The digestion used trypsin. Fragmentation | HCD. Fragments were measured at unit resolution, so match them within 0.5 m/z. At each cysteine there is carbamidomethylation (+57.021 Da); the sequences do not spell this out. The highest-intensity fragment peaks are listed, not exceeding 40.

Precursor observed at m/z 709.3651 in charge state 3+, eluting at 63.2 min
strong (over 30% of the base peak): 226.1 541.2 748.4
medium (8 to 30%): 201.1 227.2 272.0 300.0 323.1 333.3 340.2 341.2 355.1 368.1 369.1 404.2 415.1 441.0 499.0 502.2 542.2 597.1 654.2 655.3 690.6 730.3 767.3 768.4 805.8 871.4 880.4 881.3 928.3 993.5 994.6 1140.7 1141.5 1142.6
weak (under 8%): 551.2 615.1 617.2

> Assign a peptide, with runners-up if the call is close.
EAANMDPQEFLLLIHAWK (prob. 0.99)

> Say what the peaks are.
201.1 b2
272.0 b3
333.3 y2
368.1 b4-H2O
404.2 y3
441.0 y7^2
499.0 y12^3 or b5-H2O
541.2 y4
542.2 y4 iso1
654.2 y5
748.4 y12^2
767.3 y6
805.8 y13^2
871.4 y14^2
880.4 y7
881.3 y7 iso1
928.3 y15^2
993.5 y8
994.6 y8 iso1
1140.7 y9
1141.5 y9 iso1